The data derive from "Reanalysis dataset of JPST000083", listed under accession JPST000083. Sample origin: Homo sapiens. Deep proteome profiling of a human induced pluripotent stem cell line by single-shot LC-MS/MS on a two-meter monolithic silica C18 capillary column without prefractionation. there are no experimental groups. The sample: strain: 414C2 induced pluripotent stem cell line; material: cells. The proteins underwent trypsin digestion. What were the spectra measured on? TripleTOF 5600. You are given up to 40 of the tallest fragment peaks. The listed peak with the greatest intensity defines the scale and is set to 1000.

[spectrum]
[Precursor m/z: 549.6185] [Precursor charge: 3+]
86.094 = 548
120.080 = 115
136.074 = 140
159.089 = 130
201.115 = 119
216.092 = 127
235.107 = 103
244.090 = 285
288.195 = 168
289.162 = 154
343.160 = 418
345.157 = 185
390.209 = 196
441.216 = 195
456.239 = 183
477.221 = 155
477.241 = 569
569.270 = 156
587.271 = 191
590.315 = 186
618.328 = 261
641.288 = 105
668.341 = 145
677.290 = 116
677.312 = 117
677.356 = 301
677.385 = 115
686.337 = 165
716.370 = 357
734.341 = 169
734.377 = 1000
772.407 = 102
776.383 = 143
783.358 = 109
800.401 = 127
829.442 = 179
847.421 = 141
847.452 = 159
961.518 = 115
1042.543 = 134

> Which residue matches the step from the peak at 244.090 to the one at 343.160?
That is a gap of 99.070, so it matches valine (V) (residue mass 99.068).

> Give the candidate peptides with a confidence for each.
NEVLMVNIGSLSTGGR - 99%

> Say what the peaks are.
86.094 immonium L/I, 244.090 b2, 289.162 y3, 343.160 b3, 345.157 internal MVN, 390.209 y4, 456.239 b4, 477.241 y5, 569.270 b5-H2O, 590.315 y6, 668.341 b6-H2O, 677.356 y7, 716.370 y8-H2O, 734.377 y8, 783.358 b7-NH3, 800.401 b7, 829.442 y9-H2O, 847.452 y9, 961.518 y10

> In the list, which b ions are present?
b2, b3, b4 and b7.

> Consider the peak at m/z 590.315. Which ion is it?
At m/z 590.315 the ion is y6, which denotes the last 6 residues (LSTGGR), charge 1+.

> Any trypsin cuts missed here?
Count: 0.

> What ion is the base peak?
At m/z 734.377: y8, corresponding to the last 8 residues (GSLSTGGR), charge 1+.